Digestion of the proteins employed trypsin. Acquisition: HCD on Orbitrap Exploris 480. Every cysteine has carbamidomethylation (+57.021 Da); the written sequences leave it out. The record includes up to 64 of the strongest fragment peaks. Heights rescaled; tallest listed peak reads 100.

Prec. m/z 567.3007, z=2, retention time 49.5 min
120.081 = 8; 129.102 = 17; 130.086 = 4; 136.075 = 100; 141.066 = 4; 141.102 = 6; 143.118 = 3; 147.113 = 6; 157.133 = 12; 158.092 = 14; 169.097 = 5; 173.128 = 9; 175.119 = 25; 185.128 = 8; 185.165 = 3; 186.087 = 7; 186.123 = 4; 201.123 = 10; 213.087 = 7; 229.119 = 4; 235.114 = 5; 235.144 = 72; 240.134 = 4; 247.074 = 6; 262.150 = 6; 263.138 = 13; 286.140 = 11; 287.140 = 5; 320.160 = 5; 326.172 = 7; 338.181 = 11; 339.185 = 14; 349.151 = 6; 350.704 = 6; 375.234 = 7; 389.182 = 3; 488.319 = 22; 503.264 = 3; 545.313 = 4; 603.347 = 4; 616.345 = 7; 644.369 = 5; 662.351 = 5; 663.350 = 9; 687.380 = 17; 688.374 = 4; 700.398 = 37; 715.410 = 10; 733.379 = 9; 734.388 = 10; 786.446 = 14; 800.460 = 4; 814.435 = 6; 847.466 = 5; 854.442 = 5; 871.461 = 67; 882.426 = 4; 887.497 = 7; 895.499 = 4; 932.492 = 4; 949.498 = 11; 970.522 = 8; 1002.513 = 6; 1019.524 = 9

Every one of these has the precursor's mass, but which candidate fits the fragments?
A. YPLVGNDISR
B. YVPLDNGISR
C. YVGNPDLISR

The answer is YVGNPDLISR, option C.

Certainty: 99%
Peak annotations:
136.075,imm(Y)
235.144,a2+
871.461,y8+
700.398,y6+
175.119,y1+
488.319,y4+
158.092,y1-NH3+
263.138,b2+
201.123,IS internal
173.128,IS-CO internal
970.522,y9+
375.234,y3+
326.172,PDL internal
213.087,PD internal
350.704,y6++
262.150,y2+
814.435,y7+
854.442,b8-H2O+
320.160,b3+
603.347,y5+
229.119,DL internal